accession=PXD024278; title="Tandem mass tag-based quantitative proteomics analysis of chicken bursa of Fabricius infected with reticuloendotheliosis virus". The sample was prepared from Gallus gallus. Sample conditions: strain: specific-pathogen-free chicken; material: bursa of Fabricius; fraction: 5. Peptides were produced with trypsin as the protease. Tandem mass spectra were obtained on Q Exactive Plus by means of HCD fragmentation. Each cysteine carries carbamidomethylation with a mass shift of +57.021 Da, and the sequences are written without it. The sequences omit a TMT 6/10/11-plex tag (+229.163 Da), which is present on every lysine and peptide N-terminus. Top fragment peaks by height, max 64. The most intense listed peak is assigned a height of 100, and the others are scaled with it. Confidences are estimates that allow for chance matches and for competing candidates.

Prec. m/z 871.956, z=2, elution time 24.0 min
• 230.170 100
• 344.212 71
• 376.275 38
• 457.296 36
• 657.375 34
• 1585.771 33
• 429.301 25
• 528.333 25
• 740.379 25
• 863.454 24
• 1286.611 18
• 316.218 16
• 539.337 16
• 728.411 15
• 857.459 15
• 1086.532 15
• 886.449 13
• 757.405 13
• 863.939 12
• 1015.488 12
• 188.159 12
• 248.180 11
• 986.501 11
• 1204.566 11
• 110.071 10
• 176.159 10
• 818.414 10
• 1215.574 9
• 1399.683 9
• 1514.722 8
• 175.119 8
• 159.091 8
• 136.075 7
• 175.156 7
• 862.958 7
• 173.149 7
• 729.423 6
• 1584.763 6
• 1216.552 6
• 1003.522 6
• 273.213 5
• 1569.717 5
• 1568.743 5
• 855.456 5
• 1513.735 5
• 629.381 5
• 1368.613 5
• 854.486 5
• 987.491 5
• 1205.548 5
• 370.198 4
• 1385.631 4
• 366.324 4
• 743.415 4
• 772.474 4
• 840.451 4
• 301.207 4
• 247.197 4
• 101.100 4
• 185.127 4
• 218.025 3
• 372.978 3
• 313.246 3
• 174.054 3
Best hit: NIAEAEEW(+31.99)YK
Reliability: 0.90
PTMs: dioxidation on W8 | Chemical formula: C73[13C]8H121N15[15N]2O25 | Theoretical neutral mass: 1741.8929 Da | Explained intensity: 68% | Bond coverage: 9 of 9 | Precursor neutral mass: 1741.897 Da
Interpreted peaks:
• 230.170 100 = cleaved tag
• 344.212 71 = b1
• 376.275 38 = y1
• 457.296 36 = b2
• 657.375 34 = b4
• 1585.771 33 = ?
• 429.301 25 = a2
• 528.333 25 = b3
• 740.379 25 = y3-NH3
• 863.454 24 = ?
• 1286.611 18 = y8
• 316.218 16 = a1
• 539.337 16 = y2
• 728.411 15 = b5
• 857.459 15 = b6
• 1086.532 15 = y6
• 886.449 13 = y4
• 757.405 13 = y3
• 863.939 12 = ?
• 1015.488 12 = y5
• 188.159 12 = ?
• 248.180 11 = ?
• 986.501 11 = b7
• 1204.566 11 = b8
• 110.071 10 = ?
• 176.159 10 = ?
• 818.414 10 = ?
• 1215.574 9 = y7
• 1399.683 9 = y9
• 1514.722 8 = ?
• 175.119 8 = ?
• 159.091 8 = immonium W
• 136.075 7 = immonium Y
• 175.156 7 = ?
• 862.958 7 = precursor-H2O^2
• 173.149 7 = ?
• 729.423 6 = ?
• 1584.763 6 = ?
• 1216.552 6 = ?
• 1003.522 6 = ?
• 273.213 5 = ?
• 1569.717 5 = ?
• 1568.743 5 = ?
• 855.456 5 = ?
• 1513.735 5 = ?
• 629.381 5 = a4
• 1368.613 5 = ?
• 854.486 5 = ?
• 987.491 5 = ?
• 1205.548 5 = ?
• 370.198 4 = ?
• 1385.631 4 = ?
• 366.324 4 = ?
• 743.415 4 = ?
• 772.474 4 = ?
• 840.451 4 = ?
• 301.207 4 = ?
• 247.197 4 = ?
• 101.100 4 = ?
• 185.127 4 = IA internal
• 218.025 3 = ?
• 372.978 3 = ?
• 313.246 3 = ?
• 174.054 3 = ?